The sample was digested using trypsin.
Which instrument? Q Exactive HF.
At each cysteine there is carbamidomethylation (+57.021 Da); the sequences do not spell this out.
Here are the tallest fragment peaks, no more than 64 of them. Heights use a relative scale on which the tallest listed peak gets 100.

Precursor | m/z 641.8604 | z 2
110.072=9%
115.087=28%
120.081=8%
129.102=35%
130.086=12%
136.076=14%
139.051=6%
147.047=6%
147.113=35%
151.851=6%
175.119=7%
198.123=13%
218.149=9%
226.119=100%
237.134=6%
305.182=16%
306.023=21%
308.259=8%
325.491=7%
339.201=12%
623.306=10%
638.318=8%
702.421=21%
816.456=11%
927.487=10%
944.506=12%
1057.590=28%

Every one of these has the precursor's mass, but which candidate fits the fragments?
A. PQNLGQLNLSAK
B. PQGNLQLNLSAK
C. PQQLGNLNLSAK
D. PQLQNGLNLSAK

D fits best. The matched b and y ions number 6 for A, 6 for B, 7 for C and 10 for D.

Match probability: 99%
Assignments: 226.119 is b2, 147.113 is y1, 129.102 is y1-H2O, 1057.590 is y10, 702.421 is y7, 305.182 is y3, 198.123 is a2, 944.506 is y9, 130.086 is y1-NH3, 339.201 is b3, 816.456 is y8, 927.487 is y9-NH3, 218.149 is y2, 638.318 is b6